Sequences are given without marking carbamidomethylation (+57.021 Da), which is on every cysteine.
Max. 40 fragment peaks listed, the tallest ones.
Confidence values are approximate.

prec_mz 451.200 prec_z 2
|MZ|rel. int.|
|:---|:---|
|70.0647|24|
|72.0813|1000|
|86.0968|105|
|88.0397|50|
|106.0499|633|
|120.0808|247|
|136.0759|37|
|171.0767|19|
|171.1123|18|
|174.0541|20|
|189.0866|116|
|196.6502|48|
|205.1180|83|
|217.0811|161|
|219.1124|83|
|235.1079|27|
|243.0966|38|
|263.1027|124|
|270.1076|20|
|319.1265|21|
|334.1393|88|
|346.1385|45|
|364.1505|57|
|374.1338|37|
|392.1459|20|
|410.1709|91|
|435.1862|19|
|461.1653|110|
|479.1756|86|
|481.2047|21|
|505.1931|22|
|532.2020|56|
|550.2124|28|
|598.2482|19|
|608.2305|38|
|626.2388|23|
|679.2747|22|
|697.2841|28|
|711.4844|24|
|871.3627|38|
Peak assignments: 106.0499 y1 +S, 205.1180 y2 +V, 217.0811 b2 +SE, 364.1505 b3 +F, 479.1756 b4 +D, 626.2388 b5 +F, 697.2841 b6 +A, 88.0397 y1-H2O, 346.1385 b3-H2O, 461.1653 b4-H2O, 608.2305 b5-H2O, 679.2747 b6-H2O, 189.0866 a2, 598.2482 a5, 171.1123 internal AV, 219.1124 internal FA, 235.1079 internal FD-CO, 263.1027 internal FD, 334.1393 internal DFA, 374.1338 internal EFD-H2O, 392.1459 internal EFD, 410.1709 internal FDF, 481.2047 internal FDFA, 72.0813 imm V, 120.0808 imm F
ID: SEFDFAVS (confidence 99%)
Formula: C41H56N8O15 | Share of listed intensity explained: 86% | Protein: Fucose-specific lectin (SMACR_08704, A0A8S8ZP26) | Species: Sordaria macrospora | Observed mass: 900.385 Da | Peptide ends: one end was not made by the enzyme

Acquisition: The sample was sourced from Sordaria macrospora. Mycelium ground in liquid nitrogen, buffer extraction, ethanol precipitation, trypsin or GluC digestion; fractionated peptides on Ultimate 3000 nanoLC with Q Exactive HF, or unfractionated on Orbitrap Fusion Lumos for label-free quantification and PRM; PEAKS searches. Recorded for this sample: strain: R19027 (wild type); genotype: wild type; genome: PRJNA391581; material: mycelium; time: 7 days; medium: BMM liquid medium; method: trypsin digestion, pH 8. Protease used: trypsin.